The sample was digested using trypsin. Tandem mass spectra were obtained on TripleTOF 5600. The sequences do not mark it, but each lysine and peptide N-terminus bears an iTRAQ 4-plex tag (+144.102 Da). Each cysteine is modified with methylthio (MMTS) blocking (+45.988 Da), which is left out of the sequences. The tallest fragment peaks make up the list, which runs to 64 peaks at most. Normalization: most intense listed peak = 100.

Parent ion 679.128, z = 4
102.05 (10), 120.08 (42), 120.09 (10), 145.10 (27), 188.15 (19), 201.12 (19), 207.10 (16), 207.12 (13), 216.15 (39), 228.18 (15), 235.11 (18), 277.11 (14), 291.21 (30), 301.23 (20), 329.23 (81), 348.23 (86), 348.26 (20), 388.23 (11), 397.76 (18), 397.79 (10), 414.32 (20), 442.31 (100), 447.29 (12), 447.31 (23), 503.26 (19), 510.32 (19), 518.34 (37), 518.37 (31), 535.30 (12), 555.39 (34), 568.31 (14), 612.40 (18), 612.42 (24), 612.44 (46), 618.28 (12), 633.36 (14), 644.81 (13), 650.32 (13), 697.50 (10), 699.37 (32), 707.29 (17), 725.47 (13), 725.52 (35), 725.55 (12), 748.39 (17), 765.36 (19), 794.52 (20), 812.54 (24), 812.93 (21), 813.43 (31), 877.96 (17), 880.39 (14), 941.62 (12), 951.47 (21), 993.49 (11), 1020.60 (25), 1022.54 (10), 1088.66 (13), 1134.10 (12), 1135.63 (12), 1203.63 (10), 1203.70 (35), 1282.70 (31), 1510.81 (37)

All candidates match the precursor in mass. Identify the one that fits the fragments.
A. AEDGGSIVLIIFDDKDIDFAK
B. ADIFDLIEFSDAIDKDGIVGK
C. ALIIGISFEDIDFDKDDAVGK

C = ALIIGISFEDIDFDKDDAVGK. Series b and y, matched ions: 2 for A, 6 for B and 23 for C.

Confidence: very strong
Peak annotations: 188.15: a1+, 216.15: b1+, 291.21: y1+, 301.23: a2+, 329.23: b2+, 348.23: y2+, 414.32: a3+, 442.31: b3+, 447.31: y3+, 503.26: internal DKD, 518.34: y4+, 535.30: internal FDK, 555.39: b4+, 568.31: y8++, 612.42: b5+, 633.36: y5+, 650.32: internal DFDK, 699.37: y10++, 748.39: y6+, 794.52: b7-H2O+, 812.54: b7+, 813.43: y12++, 877.96: y13++, 951.47: y14++, 1020.60: y7+, 1088.66: b9+, 1134.10: b18++, 1135.63: y8+, 1203.63: b20-NH3++, 1282.70: y9+, 1510.81: y11+